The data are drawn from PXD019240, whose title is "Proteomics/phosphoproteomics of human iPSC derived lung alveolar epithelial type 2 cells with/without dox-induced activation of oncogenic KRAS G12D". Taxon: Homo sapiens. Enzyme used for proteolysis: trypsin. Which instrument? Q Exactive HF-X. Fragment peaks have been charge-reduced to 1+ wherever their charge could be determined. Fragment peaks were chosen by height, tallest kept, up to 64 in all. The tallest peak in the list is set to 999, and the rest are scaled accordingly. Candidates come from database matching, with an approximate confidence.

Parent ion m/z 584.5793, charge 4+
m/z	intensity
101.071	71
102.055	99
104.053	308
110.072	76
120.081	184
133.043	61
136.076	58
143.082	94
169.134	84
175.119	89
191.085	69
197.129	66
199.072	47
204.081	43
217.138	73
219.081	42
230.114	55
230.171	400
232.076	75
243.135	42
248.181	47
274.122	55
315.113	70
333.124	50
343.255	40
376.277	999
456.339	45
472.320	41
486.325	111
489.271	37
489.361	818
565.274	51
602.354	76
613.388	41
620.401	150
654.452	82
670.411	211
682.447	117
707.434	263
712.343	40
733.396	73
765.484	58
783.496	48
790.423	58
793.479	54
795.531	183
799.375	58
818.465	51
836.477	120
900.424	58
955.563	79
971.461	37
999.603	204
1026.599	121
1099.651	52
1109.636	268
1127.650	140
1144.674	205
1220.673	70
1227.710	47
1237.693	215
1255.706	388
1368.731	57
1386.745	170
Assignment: AGK[+229.1629]PVIC[+57.0215]ATQMLESMIK[+229.1629]
Confidence: high
Close rivals: n/a
Modifications: a TMT 6/10/11-plex tag on K3, carbamidomethylation on C7 and a TMT 6/10/11-plex tag on K17; Monoisotopic mass: 2334.2879 Da; Bond coverage: 13 of 16; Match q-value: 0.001; Protein match: Pyruvate kinase PKM (PKM, P14618); Position in protein: 320-336; Taxon: Homo sapiens
Interpreted peaks: a2 = 101.071 | E immonium = 102.055 | M immonium = 104.053 | C(cam) immonium = 133.043 | internal-PV-CO = 169.134 | internal-SM-CO = 191.085 | internal-PV = 197.129 | internal-C[+57.0215]A-CO = 204.081 | internal-SM = 219.081 | internal-TQ = 230.114 | whole tag = 230.171 | internal-C[+57.0215]A = 232.076 | internal-LE = 243.135 | internal-IC[+57.0215] = 274.122 | internal-C[+57.0215]AT-H2O = 315.113 | internal-C[+57.0215]AT = 333.124 | y1 = 376.277 | b3 = 486.325 | y2 = 489.361 | y3 = 620.401 | a5 = 654.452 | b5 = 682.447 | y4 = 707.434 | b6 = 795.531 | y5-H2O = 818.465 | y5 = 836.477 | b7 = 955.563 | b8 = 1026.599 | a9 = 1099.651 | b9-H2O = 1109.636 | b9 = 1127.650 | a10 = 1227.710 | b10-H2O = 1237.693 | b10 = 1255.706 | b11-H2O = 1368.731 | b11 = 1386.745